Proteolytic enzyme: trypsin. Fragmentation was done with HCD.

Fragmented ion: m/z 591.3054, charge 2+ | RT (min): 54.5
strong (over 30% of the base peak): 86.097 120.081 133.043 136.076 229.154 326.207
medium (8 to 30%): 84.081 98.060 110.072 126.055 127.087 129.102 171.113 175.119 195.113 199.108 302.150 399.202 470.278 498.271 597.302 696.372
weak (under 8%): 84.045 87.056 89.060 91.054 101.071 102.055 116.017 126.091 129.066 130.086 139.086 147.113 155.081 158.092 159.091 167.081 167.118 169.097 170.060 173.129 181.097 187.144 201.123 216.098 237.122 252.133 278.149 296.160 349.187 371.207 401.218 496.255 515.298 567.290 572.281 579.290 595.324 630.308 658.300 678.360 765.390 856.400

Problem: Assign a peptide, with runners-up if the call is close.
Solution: TPPPGFVC[Carbamidomethyl]PPL
Confidence: 0.99
Runners-up: none

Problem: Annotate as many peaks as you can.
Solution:
mz,ion
229.154,y2
326.207,y3
86.097,immonium L/I
120.081,immonium F
133.043,immonium C(cam)
171.113,a2
399.202,internal-PPGF
498.271,internal-PPGFV
597.302,b6
195.113,internal-PP
127.087,internal-PG-28
199.108,b2
696.372,b7
302.150,internal-PGF
155.081,internal-PG
252.133,internal-PPG
296.160,b3
658.300,internal-PPGFVC[Carbamidomethyl]
167.118,internal-PP-28
278.149,b3-18
678.360,b7-18
856.400,b8
496.255,internal-PPPGF
349.187,internal-PPPG
595.324,internal-PPPGFV
401.218,internal-PGFV
579.290,b6-18
181.097,b2-18

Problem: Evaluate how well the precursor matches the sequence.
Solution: m/z calculated: 591.3048. Resulting error: +1.0 ppm.